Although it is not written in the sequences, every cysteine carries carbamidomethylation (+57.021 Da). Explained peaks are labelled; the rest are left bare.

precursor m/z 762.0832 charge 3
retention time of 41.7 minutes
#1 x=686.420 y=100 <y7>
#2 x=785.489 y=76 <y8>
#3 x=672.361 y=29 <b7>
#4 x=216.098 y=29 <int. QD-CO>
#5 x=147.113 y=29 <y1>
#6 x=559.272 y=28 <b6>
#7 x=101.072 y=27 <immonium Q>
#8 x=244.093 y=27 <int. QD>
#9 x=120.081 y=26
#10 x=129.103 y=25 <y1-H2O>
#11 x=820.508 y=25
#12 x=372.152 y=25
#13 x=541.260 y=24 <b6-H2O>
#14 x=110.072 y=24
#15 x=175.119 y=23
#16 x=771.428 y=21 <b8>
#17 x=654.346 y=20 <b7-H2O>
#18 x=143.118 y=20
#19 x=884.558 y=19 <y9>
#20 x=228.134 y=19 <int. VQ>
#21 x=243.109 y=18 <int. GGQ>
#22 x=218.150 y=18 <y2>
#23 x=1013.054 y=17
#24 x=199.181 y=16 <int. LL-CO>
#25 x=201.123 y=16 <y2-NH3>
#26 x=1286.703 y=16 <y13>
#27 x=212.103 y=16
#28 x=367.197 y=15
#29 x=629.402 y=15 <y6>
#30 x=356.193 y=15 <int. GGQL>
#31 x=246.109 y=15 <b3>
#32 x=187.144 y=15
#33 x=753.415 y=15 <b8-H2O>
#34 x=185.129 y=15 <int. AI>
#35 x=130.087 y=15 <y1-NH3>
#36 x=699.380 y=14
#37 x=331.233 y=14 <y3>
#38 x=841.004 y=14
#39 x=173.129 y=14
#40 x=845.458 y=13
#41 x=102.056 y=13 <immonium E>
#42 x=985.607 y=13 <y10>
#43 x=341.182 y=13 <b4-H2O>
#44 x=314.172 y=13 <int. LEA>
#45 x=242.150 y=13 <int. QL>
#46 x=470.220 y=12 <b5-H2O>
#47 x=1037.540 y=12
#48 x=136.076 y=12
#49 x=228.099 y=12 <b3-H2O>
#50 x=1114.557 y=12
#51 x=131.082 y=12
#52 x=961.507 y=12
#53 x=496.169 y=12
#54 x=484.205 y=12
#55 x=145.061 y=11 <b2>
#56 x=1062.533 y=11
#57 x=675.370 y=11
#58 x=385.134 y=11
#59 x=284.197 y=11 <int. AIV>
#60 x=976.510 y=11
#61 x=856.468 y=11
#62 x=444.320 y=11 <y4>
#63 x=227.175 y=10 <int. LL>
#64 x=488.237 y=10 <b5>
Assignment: SGTLEAIVVQDGETVVGGQLLAK
Confidence in the match: 99%
Next best: none in contention
Modified residues: none | Molecular formula: C99H170N26O35 | Precursor error: -1.9 ppm | Intensity explained: 67% | Bond coverage: 16 of 22 | Precursor neutral mass: 2283.228 Da

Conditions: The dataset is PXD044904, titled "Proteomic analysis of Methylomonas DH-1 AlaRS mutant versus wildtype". This one is from Methylomonas sp. Cell lysate proteins (100 µg) in TEAB reduced with DTT, alkylated with IAA, trypsin-digested, desalted on Oasis HLB; nanoLC on PepMap C18 50 cm, 130 min gradient; Q Exactive Plus positive mode, data-dependent top 12. The sample: strain: DH-1; material: cells; medium: nitrate mineral salts medium with 20% methane. The protein sample was treated with trypsin for digestion. Mass spectrometer: Q Exactive Plus. Fragmentation method: HCD.